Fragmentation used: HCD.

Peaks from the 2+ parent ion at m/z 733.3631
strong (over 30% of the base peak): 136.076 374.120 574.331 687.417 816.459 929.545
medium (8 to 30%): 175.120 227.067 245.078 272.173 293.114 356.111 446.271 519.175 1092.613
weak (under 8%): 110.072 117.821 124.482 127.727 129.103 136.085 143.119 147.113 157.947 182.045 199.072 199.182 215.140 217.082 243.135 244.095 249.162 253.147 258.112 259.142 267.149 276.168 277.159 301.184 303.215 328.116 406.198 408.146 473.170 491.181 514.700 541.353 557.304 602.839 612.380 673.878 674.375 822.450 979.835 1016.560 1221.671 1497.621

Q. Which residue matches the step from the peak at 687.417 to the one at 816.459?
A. The residue mass of glutamate (E) is 129.043, which matches the gap of 129.042.

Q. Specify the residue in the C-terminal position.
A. Arginine (R)

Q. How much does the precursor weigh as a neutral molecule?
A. Neutral mass: 1464.712 Da; formula: (m/z − 1.00728) × 2.

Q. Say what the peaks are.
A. y(1) = 175.120, y(2) = 276.168, y(4) = 446.271, y(5) = 574.331, y(6) = 687.417, y(7) = 816.459, y(8) = 929.545, y(9) = 1092.613, b(2) = 245.078, b(3) = 374.120, y(2)-NH3 = 259.142, y(5)-NH3 = 557.304, b(2)-H2O = 227.067, b(3)-H2O = 356.111, b(4)-H2O = 519.175, a(2) = 217.082, int. IT = 215.140, int. LE = 243.135, int. EY = 293.114, int. EYL = 406.198, imm Y = 136.076

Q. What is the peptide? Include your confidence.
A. EDEYLEIQGITR (prob. 99%)

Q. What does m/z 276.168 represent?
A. m/z 276.168: y(2), the last 2 residues (TR), charge 1+.

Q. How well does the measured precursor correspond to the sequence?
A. The deviation from the calculated m/z of 733.3621 is +1.4 ppm.

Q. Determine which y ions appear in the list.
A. y1, y2, y4, y5, y6, y7, y8 and y9.